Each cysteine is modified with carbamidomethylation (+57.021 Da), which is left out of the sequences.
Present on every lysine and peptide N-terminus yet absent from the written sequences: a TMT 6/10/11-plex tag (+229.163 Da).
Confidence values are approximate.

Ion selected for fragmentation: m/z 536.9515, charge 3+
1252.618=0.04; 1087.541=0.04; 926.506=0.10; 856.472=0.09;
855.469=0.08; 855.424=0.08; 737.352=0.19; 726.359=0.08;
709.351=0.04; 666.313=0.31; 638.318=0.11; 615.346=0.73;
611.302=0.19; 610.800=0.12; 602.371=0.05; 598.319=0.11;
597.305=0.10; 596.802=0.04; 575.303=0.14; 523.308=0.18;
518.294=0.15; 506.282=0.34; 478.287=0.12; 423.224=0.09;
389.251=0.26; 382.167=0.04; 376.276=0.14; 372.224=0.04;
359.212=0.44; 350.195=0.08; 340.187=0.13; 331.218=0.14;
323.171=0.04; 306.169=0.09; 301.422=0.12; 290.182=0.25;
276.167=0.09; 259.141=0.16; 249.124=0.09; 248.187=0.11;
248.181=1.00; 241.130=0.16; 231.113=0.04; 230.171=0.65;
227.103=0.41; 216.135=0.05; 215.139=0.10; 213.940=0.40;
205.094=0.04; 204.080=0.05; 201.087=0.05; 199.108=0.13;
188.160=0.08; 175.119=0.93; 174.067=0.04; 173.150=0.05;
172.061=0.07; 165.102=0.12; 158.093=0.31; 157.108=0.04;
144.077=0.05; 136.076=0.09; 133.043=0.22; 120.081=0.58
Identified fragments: 175.119 -> y1, 276.167 -> y2, 389.251 -> y3, 518.294 -> y4, 615.346 -> y5, 359.212 -> b1, 506.282 -> b2, 666.313 -> b3, 737.352 -> b4, 610.800 -> b8^2, 157.108 -> y1-H2O, 158.093 -> y1-NH3, 259.141 -> y2-NH3, 372.224 -> y3-NH3, 598.319 -> y5-NH3, 855.469 -> y7-NH3, 926.506 -> y8-NH3, 709.351 -> b10-NH3^2, 331.218 -> a1, 478.287 -> a2, 638.318 -> a3, 199.108 -> internal PE-CO, 215.139 -> internal LT, 227.103 -> internal PE, 340.187 -> internal PEL, 120.081 -> imm F, 133.043 -> imm C(cam), 230.171 -> intact tag
First choice: EFCATRPELTR
Confidence in the match: 99%
Alternatives: nothing close
Monoisotopic mass: 1607.8293 Da | Precursor error: +2.1 ppm | Matched intensity: 62% | Bond coverage: 9 of 10 | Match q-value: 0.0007 | Species: Mus musculus | Neutral mass: 1607.833 Da | Order not shown by the fragments: T5-R6

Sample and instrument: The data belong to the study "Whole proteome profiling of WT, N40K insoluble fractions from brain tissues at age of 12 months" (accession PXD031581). The sample analysed here came from Mus musculus. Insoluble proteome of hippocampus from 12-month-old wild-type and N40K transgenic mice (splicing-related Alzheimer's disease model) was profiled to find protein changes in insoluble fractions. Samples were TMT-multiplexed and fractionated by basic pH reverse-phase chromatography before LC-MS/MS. Cleaved with trypsin. The peptide ions were fragmented by HCD; the mass spectrometer was Q Exactive HF.